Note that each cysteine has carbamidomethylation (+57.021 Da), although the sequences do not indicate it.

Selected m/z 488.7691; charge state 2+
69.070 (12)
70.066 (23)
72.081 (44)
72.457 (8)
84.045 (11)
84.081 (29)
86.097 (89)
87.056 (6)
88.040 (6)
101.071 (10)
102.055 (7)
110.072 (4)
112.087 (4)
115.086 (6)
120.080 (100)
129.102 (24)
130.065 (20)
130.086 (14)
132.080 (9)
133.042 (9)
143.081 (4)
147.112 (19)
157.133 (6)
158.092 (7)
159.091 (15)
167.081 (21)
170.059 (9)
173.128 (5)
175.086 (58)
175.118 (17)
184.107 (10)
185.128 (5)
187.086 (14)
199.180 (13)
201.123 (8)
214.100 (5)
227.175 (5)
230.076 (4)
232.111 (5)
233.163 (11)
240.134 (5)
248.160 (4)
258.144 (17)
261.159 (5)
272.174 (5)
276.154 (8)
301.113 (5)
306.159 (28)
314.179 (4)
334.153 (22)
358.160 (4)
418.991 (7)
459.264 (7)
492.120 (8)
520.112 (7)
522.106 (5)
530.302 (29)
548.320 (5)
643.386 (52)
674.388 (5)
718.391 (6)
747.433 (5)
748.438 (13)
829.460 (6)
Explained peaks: y1 175.118, y4 459.264, y5 530.302, y6 643.386, y7 829.460, b2 334.153, y1-NH3 158.092, y3-NH3 314.179, a2 306.159, IA-CO internal 157.133, IA internal 185.128, imm. V 72.081, imm. Q-NH3 84.045, imm. L/I 86.097, imm. Q 101.071, imm. R-NH3 112.087, imm. F 120.080, imm. W 159.091
Leading candidate: FWIAQGVR (0.99)
Calculated mass: 975.5290 Da
Explained intensity: 49%
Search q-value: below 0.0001
From protein: Alpha-1,4-glucan:maltose-1-phosphate maltosyltransferase (glgE, A0A0K2GI06)
Protein's organism: Nitrospira moscoviensis
Order not shown by the fragments: Q5-V7

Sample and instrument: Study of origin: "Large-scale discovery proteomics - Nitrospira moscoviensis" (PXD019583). The origin of the sample is Nitrospira moscoviensis. Experimental condition: run type: fraction series; strain: M-1; genome: NZ_CP011801.1; material: cells; medium: NOB mineral salts medium with nitrite; setting: membrane bioreactor, steady state; extract: soluble protein fraction, high pH reversed-phase fractionated; fraction: high pH fraction 8. Digest: trypsin. MS/MS acquired on Q Exactive.